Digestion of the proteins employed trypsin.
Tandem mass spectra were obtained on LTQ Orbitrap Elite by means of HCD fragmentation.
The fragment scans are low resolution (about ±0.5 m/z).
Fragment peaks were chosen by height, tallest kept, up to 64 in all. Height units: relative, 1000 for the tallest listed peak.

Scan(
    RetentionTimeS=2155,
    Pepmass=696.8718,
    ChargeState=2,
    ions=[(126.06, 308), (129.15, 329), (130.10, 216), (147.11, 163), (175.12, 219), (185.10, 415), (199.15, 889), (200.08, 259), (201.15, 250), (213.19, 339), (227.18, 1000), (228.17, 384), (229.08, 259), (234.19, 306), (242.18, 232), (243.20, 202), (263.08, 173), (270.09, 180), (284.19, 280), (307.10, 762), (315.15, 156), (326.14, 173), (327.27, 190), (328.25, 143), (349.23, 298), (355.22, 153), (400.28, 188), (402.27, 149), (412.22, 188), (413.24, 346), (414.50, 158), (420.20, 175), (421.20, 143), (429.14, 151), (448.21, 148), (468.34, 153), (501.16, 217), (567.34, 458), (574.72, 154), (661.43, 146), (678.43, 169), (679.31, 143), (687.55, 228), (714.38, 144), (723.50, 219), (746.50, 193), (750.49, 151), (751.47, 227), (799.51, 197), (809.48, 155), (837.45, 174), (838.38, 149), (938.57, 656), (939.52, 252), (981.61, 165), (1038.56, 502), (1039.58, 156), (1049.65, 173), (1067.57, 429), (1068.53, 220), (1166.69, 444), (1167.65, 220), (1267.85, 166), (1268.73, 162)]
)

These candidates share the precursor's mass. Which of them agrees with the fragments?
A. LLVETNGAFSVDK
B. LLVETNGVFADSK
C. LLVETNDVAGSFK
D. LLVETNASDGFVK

B. The counts of b and y ions that match are 9 for A, 12 for B, 8 for C and 8 for D.

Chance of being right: 99%
Fragment assignments: 129.15 = y1-H2O, 147.11 = y1, 199.15 = a2, 227.18 = b2, 234.19 = y2, 349.23 = y3, 402.27 = y4-H2O, 420.20 = y4, 567.34 = y5, 723.50 = y7, 809.48 = b8-NH3, 837.45 = y8, 938.57 = y9, 939.52 = y9 isotope, 1067.57 = y10, 1068.53 = y10 isotope, 1166.69 = y11, 1167.65 = y11 isotope